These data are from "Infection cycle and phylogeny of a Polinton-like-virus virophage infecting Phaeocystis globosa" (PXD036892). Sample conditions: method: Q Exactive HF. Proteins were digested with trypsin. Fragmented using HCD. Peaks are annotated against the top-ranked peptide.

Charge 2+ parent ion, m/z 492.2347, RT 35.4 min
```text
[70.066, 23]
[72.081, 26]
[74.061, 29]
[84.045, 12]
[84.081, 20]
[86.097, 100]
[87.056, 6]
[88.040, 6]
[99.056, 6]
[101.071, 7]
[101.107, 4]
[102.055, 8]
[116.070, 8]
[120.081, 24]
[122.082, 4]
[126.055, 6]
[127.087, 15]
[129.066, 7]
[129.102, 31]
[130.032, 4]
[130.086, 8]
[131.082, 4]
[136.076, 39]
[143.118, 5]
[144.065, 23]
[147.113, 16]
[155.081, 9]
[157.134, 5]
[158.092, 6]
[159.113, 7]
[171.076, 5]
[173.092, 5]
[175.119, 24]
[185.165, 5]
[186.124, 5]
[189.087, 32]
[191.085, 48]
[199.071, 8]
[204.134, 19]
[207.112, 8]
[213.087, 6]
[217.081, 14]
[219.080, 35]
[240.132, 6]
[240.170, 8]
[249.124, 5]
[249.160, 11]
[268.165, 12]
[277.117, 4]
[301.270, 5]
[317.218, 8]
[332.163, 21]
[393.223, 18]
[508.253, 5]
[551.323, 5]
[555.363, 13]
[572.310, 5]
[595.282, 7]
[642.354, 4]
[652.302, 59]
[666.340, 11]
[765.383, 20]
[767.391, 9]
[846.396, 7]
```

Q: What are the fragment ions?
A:
mz,ion
175.119,y(1)
393.223,y(3)
508.253,y(4)
595.282,y(5)
652.302,y(6)
765.383,y(7)
219.080,b(2)
332.163,b(3)
158.092,y(1)-NH3
155.081,b(2)-CH4SO
268.165,b(3)-CH4SO
191.085,a(2)
86.097,L/I immonium
88.040,D immonium
120.081,F immonium

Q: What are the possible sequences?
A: M[+15.9949]AIGSDAFR, confident

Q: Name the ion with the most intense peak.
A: The identity of the m/z 86.097 peak is L/I immonium: the immonium ion of leucine or isoleucine.